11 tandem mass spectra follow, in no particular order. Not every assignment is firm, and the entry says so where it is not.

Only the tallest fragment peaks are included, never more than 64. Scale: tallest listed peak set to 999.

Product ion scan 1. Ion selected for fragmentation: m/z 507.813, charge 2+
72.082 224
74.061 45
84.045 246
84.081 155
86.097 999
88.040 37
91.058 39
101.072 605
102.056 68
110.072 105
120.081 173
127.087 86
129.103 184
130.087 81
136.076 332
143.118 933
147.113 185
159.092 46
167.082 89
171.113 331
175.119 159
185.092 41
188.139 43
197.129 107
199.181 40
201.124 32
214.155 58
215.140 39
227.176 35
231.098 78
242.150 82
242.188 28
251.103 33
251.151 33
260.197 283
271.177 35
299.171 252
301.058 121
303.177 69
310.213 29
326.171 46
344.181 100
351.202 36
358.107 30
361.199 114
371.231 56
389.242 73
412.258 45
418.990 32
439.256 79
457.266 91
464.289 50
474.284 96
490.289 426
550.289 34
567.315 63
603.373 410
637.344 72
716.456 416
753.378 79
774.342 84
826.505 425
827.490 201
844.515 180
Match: GLQLITELK 99%
Mods: none
Molecular formula: C46H83N11O14
Intensity explained: 75%
Annotated peaks: {"y1": 147.113, "y2": 260.197, "y3": 389.242, "y4": 490.289, "y5": 603.373, "y6": 716.456, "y7": 844.515, "b2": 171.113, "b3": 299.171, "b4": 412.258, "y1-H2O": 129.103, "y1-NH3": 130.087, "y2-H2O": 242.188, "y3-H2O": 371.231, "y7-H2O": 826.505, "y7-NH3": 827.490, "a2": 143.118, "a3": 271.177, "int IT-H2O": 197.129, "int LI-CO": 199.181, "int LQ-CO": 214.155, "int IT": 215.140, "int LI": 227.176, "int TE": 231.098, "int LQ": 242.150, "int ITE-H2O": 326.171, "int ITE": 344.181, "int LITE": 457.266, "imm T": 74.061, "imm E-H2O": 84.045, "imm K-NH3": 84.081, "imm L/I": 86.097, "imm Q": 101.072, "imm E": 102.056}

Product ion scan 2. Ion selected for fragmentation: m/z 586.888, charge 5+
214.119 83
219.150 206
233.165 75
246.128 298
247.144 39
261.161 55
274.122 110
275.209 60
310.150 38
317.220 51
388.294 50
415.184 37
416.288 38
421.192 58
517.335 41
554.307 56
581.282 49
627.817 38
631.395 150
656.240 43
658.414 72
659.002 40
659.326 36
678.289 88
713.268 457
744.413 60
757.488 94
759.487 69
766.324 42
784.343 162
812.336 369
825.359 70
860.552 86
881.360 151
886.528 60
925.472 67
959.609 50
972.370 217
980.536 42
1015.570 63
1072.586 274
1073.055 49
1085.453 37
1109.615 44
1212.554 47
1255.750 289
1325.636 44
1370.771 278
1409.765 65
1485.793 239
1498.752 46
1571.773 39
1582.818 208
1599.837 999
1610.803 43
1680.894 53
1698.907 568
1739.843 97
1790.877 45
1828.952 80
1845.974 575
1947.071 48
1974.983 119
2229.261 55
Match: TAHGC(cam)EGVC(cam)IFVNDDGSRPVLEELKK 99%
Mods: carbamidomethylation on C5 and carbamidomethylation on C9
Molecular formula: C124H200N36O42S2
Intensity explained: 69%
Annotated peaks: {"y2": 275.209, "y3": 388.294, "y4": 517.335, "y11": 1255.750, "y12": 1370.771, "y13": 1485.793, "y14": 1599.837, "y15": 1698.907, "y16": 1845.974, "b3": 310.150, "b6": 656.240, "b7": 713.268, "b8": 812.336, "b9": 972.370, "b10": 1085.453, "y14-NH3": 1582.818, "y15-H2O": 1680.894, "y16-NH3": 1828.952, "a8": 784.343, "int VN": 214.119, "int FV-CO": 219.150, "int IF-CO": 233.165, "int C(cam)I-CO": 246.128, "int FV": 247.144, "int IF": 261.161, "int C(cam)I": 274.122, "int C(cam)IF": 421.192}

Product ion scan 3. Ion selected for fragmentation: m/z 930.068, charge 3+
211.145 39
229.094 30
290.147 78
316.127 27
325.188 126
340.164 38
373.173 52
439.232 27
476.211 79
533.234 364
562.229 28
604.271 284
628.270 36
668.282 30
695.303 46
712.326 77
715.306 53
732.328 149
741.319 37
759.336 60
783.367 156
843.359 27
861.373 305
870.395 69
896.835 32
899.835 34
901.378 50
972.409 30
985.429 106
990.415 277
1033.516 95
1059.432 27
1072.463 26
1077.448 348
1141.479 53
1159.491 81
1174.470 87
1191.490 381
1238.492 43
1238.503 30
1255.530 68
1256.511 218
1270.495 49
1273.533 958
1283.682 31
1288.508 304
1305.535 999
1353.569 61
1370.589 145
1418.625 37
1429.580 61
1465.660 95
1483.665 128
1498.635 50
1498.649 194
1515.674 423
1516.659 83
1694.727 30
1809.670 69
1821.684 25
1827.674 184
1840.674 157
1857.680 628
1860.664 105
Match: KDEPNQASDSSNPINNSEEQAGGEDR 99%
Mods: none
Molecular formula: C108H170N36O51
Intensity explained: 78%
Annotated peaks: {"y2": 290.147, "y4": 476.211, "y5": 533.234, "y6": 604.271, "y7": 732.328, "y8": 861.373, "y9": 990.415, "y10": 1077.448, "y11": 1191.490, "y12": 1305.535, "y13": 1418.625, "y14": 1515.674, "b3": 373.173, "b6": 712.326, "b7": 783.367, "b8": 870.395, "b9": 985.429, "b10": 1072.463, "b11": 1159.491, "b12": 1273.533, "b13": 1370.589, "b14": 1483.665, "y7-NH3": 715.306, "y8-H2O": 843.359, "y9-H2O": 972.409, "y10-H2O": 1059.432, "y11-NH3": 1174.470, "y12-NH3": 1288.508, "y14-NH3": 1498.635, "b6-NH3": 695.303, "b11-H2O": 1141.479, "b12-H2O": 1255.530, "b12-NH3": 1256.511, "b12-H2O++": 628.270, "b13-NH3": 1353.569, "b14-H2O": 1465.660, "b16-NH3": 1694.727, "int PI": 211.145, "int NN": 229.094, "int NNS": 316.127, "int NPI": 325.188, "int PNQ": 340.164, "int NPIN": 439.232}

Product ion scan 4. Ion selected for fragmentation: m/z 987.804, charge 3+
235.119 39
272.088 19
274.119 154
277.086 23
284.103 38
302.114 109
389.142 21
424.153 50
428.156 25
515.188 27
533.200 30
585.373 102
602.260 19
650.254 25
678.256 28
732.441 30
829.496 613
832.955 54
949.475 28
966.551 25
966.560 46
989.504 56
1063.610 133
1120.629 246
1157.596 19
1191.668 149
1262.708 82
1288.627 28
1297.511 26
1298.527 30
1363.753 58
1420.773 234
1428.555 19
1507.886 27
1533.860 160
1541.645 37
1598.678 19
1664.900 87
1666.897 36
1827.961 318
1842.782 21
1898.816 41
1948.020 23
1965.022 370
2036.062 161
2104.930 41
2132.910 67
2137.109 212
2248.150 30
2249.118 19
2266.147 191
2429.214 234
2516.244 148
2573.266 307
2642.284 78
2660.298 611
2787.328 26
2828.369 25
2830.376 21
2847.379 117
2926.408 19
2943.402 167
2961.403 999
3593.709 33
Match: DWSGSYETAHYMLGTAAGPHPFPTIVR 99%
Mods: none
Molecular formula: C135H193N35O39S
Intensity explained: 88%
Annotated peaks: {"y5": 585.373, "y6": 732.441, "y7": 829.496, "y8": 966.551, "y9": 1063.610, "y10": 1120.629, "y11": 1191.668, "y12": 1262.708, "y13": 1363.753, "y14": 1420.773, "y15": 1533.860, "y16": 1664.900, "y16++": 832.955, "y17": 1827.961, "y18": 1965.022, "y19": 2036.062, "y20": 2137.109, "y21": 2266.147, "y22": 2429.214, "y23": 2516.244, "y24": 2573.266, "y25": 2660.298, "b2": 302.114, "b3": 389.142, "b5": 533.200, "b11": 1297.511, "b12": 1428.555, "b13": 1541.645, "b18": 1898.816, "b20": 2132.910, "y21-H2O": 2248.150, "y21-NH3": 2249.118, "y25-H2O": 2642.284, "y26-H2O": 2828.369, "b2-H2O": 284.103, "b4-H2O": 428.156, "b5-H2O": 515.188, "b6-H2O": 678.256, "a2": 274.119, "a20": 2104.930, "precursor": 2961.403, "int PH": 235.119}

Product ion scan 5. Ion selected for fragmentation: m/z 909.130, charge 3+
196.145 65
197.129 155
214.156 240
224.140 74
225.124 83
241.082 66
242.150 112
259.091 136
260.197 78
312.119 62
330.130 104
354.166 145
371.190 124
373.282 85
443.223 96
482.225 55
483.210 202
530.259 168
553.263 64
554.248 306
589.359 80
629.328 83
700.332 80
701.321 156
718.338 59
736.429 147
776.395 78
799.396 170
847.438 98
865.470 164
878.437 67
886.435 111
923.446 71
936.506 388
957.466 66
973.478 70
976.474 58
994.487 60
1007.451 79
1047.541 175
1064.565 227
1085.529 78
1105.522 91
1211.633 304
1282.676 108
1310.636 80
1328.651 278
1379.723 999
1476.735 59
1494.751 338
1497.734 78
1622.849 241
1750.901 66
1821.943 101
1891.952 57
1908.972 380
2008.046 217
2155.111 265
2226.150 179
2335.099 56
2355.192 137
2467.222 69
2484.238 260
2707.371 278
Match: QLEEAFVSAQKDPAFQAEFTDLLK 99%
Mods: none
Molecular formula: C124H189N29O40
Intensity explained: 84%
Annotated peaks: {"y2": 260.197, "y3": 373.282, "y5": 589.359, "y6": 736.429, "y7": 865.470, "y8": 936.506, "y9": 1064.565, "y10": 1211.633, "y11": 1282.676, "y12": 1379.723, "y13": 1494.751, "y14": 1622.849, "y15": 1750.901, "y16": 1821.943, "y17": 1908.972, "y18": 2008.046, "y19": 2155.111, "y20": 2226.150, "y21": 2355.192, "y22": 2484.238, "b2": 242.150, "b3": 371.190, "b6": 718.338, "y9-NH3": 1047.541, "y13-H2O": 1476.735, "y17-NH3": 1891.952, "y22-NH3": 2467.222, "b2-H2O": 224.140, "b2-NH3": 225.124, "b3-NH3": 354.166, "b4-H2O": 482.225, "b4-NH3": 483.210, "b5-H2O": 553.263, "b5-NH3": 554.248, "b6-H2O": 700.332, "b6-NH3": 701.321, "b7-H2O": 799.396, "b8-H2O": 886.435, "b9-H2O": 957.466, "b10-H2O": 1085.529, "b12-H2O": 1328.651, "b14-NH3": 1497.734, "b21-H2O": 2335.099, "a2": 214.156, "int EE-H2O": 241.082, "int EE": 259.091, "int EEA-H2O": 312.119, "int EEA": 330.130, "int AQKD": 443.223}

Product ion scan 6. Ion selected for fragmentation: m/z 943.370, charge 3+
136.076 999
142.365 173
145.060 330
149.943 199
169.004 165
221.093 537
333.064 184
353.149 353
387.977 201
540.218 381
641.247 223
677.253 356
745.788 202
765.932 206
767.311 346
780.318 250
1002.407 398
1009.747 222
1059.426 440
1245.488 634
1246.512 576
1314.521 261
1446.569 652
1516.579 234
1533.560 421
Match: no peptide assigned

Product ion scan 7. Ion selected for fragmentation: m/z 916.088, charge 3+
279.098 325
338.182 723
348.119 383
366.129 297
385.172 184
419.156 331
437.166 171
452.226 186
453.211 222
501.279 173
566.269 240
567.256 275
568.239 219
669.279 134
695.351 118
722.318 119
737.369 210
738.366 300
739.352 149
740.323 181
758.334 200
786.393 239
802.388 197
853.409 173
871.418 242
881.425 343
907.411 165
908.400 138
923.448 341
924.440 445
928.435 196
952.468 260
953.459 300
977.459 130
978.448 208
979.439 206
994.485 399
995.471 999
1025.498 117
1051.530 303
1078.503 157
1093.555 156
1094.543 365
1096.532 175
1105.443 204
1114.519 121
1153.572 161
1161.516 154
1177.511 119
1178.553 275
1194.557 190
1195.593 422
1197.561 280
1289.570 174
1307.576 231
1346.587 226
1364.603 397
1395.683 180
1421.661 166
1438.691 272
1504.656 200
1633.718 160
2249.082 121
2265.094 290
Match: NMIEEAAAMTNQSISQFMVSTASER 35%; MFGDQFDGSQRVAM(ox)GGLDRMNLER 20%; none of these 45%
The evidence is split between these peptides.
Annotated peaks, assuming the first: {"y22++": 1194.557, "b14": 1504.656, "y24-H2O++": 1307.576}

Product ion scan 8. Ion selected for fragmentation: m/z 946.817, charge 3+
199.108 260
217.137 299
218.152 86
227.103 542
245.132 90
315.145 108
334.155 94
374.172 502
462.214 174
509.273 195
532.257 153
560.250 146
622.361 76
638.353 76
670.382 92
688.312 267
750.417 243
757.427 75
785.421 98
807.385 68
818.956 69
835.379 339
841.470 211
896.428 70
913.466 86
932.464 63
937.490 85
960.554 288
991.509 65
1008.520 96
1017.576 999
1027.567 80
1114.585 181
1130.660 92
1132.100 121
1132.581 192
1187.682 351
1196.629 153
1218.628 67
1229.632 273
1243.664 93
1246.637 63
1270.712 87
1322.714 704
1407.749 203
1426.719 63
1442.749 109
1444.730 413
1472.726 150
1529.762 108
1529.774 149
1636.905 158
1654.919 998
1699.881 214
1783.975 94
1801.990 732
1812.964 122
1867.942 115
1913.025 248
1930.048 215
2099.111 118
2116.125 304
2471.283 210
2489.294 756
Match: unassigned

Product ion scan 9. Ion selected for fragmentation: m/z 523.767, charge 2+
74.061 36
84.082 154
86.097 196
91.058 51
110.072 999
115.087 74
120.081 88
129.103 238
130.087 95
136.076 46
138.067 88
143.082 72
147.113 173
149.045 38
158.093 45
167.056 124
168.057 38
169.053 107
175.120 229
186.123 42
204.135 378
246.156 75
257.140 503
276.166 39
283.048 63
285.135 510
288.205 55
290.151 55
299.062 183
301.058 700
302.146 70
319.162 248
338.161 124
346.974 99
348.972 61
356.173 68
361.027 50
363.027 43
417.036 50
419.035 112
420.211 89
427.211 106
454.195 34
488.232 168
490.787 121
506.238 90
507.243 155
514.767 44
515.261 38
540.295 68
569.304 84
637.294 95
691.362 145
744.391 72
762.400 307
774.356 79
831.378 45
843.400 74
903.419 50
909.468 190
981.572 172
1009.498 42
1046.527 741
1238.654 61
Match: no reliable match

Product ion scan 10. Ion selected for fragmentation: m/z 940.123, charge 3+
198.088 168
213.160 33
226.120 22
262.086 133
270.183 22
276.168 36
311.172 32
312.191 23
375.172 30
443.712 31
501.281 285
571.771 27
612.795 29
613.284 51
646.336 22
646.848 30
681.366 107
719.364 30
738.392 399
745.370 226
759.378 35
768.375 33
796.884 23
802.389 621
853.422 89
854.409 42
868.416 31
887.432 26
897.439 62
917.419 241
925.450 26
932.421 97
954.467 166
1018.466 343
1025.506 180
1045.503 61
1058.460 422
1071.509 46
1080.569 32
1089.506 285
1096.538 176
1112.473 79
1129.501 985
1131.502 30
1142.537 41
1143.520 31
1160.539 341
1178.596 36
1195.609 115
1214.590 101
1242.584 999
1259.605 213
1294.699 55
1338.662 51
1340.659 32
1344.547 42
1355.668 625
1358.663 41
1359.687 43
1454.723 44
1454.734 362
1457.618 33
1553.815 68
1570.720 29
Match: no reliable match

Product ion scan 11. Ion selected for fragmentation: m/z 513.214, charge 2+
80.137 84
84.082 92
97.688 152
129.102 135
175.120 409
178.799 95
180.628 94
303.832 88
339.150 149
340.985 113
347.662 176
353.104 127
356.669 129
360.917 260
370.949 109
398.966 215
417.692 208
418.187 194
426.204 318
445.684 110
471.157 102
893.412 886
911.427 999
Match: no peptide assigned

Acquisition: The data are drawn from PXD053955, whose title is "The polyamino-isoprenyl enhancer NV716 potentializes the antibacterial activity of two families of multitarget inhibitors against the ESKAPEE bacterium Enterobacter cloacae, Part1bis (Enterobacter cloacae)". Species of origin: Enterobacter cloacae. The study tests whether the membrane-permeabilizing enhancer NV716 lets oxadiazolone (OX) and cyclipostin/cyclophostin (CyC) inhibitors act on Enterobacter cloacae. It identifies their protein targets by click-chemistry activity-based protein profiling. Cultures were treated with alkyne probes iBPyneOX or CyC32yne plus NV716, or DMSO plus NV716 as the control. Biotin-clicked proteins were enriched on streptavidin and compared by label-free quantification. Cleaved with trypsin. Instrument for these spectra: Q Exactive Plus. Multiply charged fragments may be listed at their singly charged m/z, since the data were charge-deconvoluted.